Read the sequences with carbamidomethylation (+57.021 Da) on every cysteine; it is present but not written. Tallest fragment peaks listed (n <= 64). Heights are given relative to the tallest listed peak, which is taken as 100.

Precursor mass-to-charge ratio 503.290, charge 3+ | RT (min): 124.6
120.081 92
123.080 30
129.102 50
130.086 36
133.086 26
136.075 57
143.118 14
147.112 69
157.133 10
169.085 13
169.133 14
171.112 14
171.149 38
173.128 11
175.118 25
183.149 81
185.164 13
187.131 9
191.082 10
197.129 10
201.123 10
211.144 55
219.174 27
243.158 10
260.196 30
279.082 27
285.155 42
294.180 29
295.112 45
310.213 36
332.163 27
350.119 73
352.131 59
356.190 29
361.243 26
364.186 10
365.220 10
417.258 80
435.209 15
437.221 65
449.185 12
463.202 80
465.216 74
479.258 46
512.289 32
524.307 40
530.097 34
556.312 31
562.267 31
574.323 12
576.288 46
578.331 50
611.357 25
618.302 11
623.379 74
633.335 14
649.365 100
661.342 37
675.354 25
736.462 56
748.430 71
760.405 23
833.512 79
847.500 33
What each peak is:
ion	m/z
y1	147.112
y2	260.196
y3	361.243
y4	524.307
y5	623.379
y6	736.462
y7	833.512
y7^2+	417.258
b2	279.082
b3	350.119
b4	463.202
b5	576.288
b6	675.354
y1-18	129.102
y1-17	130.086
b5-64	512.289
b6-64	611.357
a4	435.209
int(LVP)	310.213
int(VYT)	364.186
int(PLVYT)	574.323
imm. Y	136.075
Putative peptide: M[+15.9949]MALLVPLVYTIK (leaning, 70%) / MM[+15.9949]ALLVPLVYTIK (doubtful, 30%)
The doubt is over which residue is modified.
Measured neutral mass: 1506.848 Da

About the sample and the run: The sample material stems from Homo sapiens. Experimental condition: run type: fraction series; strain: HEK293; material: cells; dose: 1 mg peptide; fraction: 06. For these spectra the fragmentation method was HCD.